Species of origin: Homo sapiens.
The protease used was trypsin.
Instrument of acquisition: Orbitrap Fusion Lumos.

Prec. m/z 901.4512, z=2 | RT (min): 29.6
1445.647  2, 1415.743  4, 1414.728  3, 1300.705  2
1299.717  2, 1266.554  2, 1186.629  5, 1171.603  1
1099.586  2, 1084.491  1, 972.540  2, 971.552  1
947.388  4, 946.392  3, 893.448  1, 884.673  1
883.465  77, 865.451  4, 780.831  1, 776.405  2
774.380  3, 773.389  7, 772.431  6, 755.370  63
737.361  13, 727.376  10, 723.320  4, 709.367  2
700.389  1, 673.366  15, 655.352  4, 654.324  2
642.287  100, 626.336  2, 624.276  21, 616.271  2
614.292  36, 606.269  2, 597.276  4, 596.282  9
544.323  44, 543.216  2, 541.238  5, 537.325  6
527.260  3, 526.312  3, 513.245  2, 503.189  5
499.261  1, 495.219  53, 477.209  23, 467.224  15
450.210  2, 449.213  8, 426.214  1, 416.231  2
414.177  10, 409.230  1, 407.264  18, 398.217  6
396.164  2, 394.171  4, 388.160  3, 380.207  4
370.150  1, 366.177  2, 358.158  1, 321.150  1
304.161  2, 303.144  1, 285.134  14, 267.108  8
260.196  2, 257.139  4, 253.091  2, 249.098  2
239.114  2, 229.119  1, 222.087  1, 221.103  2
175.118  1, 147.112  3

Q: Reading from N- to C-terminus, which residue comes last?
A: K, lysine.

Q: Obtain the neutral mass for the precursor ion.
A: 1800.888 Da [(m/z − 1.00728) × 2].

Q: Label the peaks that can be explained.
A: 147.11 = y1; 366.18 = HDL internal; 370.15 = b3-H2O; 388.16 = b3; 495.22 = b9^2; 503.19 = b4; 537.33 = y4; 616.27 = b5; 700.39 = y5; 776.41 = y13^2; 971.55 = y8; 1084.49 = b10-H2O; 1099.59 = y9; 1186.63 = y10; 1299.72 = y11; 1414.73 = y12; 1415.74 = y12 iso1

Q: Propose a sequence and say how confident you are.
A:
1. SYHDLSQASLYPHRK [near certain, 99%]

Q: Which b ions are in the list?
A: b3, b4, b5 and b9.

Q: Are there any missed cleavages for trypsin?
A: It contains 1, located after R14.

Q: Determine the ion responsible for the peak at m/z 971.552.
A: m/z 971.552, ion y8, the last 8 residues (ASLYPHRK), charge 1+.

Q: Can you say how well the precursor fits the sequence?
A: Against the calculated m/z of 901.4526, the error is -1.6 ppm.